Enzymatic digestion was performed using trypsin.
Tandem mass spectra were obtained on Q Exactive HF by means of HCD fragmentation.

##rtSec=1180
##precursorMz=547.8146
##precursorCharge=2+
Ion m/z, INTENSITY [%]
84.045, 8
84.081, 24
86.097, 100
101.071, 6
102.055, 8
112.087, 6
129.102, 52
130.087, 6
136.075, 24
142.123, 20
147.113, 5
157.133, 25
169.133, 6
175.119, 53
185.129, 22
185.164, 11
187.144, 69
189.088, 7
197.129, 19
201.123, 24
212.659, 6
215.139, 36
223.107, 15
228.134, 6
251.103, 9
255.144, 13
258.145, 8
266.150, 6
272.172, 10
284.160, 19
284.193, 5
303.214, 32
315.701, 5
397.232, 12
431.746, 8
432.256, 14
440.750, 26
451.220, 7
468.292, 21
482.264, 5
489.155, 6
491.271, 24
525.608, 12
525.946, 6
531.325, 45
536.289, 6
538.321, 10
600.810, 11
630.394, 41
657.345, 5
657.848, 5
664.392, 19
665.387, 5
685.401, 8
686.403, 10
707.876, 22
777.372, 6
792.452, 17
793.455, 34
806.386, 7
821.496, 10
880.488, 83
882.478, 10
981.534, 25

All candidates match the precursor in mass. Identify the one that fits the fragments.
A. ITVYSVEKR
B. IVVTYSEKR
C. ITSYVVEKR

ITSYVVEKR, choice C.

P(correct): 0.99
Peak assignments: immonium L/I (86.097); y7 (880.488); a2 (187.144); y1 (175.119); y4 (531.325); y5 (630.394); b2 (215.139); y6 (793.455); y2 (303.214); y7++ (440.750); y8 (981.534); immonium K-NH3 (84.081); immonium Y (136.075); y8++ (491.271); b3-H2O (284.160); b2-H2O (197.129); internal-SY-CO (223.107); y3 (432.256); y6++ (397.232); internal-SY (251.103); y7-H2O++ (431.746); internal-EK (258.145); immonium E-H2O (84.045); immonium E (102.055); internal-TSYV (451.220); internal-TS (189.088); immonium R-NH3 (112.087); y5++ (315.701); y8-H2O++ (482.264)